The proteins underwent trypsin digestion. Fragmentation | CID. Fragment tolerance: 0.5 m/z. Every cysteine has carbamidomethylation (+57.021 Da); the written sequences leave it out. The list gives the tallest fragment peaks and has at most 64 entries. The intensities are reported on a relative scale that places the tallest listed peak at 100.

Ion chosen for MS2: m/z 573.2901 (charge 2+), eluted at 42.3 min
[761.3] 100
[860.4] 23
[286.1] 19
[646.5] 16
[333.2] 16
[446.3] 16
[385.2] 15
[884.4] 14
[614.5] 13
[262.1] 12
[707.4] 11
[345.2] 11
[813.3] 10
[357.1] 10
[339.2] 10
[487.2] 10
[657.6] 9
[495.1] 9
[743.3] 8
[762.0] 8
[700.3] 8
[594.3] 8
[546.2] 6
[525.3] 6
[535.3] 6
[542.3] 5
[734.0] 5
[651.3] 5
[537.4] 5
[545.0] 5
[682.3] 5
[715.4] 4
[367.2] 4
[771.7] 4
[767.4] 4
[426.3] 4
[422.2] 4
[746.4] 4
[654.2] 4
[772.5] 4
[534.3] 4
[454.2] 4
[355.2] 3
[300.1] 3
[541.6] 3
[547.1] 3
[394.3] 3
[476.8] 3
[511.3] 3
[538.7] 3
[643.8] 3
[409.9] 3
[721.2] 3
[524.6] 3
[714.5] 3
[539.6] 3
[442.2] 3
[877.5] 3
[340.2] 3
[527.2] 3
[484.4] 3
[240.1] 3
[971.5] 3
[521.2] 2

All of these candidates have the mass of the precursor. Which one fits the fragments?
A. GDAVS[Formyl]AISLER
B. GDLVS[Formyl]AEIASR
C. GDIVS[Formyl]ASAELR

B
Matched fragment ions of the b and y series: 4 for A, 14 for B and 8 for C.

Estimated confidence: probable, 85%
Identified fragments: {"y2": 262.1, "b3": 286.1, "y3": 333.2, "a4": 357.1, "b4-H2O": 367.2, "b4": 385.2, "y4": 446.3, "y9(2+)": 487.2, "y6": 646.5, "b7-H2O": 682.3, "b7": 700.3, "y7-H2O": 743.3, "y7": 761.3, "b8": 813.3, "y8": 860.4, "b9": 884.4, "b10": 971.5}